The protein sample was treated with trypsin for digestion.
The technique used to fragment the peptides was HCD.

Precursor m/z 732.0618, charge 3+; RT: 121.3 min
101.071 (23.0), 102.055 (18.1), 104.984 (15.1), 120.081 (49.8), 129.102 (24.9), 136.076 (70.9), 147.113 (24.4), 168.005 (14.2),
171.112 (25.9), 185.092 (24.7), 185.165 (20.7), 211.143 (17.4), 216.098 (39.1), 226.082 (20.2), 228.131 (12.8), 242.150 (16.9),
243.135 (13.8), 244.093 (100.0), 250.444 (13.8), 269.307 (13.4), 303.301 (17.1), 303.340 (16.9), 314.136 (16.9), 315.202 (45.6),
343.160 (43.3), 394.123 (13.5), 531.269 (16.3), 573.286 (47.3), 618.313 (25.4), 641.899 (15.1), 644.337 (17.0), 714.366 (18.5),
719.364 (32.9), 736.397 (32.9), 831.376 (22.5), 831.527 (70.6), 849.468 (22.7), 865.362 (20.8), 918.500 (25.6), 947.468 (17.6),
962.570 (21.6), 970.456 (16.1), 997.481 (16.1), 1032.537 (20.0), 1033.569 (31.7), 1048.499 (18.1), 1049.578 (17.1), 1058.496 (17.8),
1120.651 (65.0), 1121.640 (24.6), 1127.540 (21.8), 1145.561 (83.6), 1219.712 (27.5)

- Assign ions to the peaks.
    129.102 y1-H2O+
  147.113 y1+
  185.092 b2+
  314.136 int(PTD)
  315.202 y3+
  531.269 y5+
  573.286 y11++
  618.313 y6+
  719.364 y7+
  736.397 b7+
  849.468 b8+
  918.500 b9-H2O+
  947.468 y9+
  1048.499 y10+
  1049.578 b10+
  1127.540 y11-H2O+
  1145.561 y11+

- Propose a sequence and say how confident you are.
  SPPLNLNISLPTDLTSTDPAK (almost certain, 99%)

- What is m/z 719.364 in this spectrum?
  mz=719.364; ion=y7+; description=the last 7 residues (TSTDPAK), charge 1+

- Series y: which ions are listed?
  y1, y3, y5, y6, y7, y9, y10 and y11.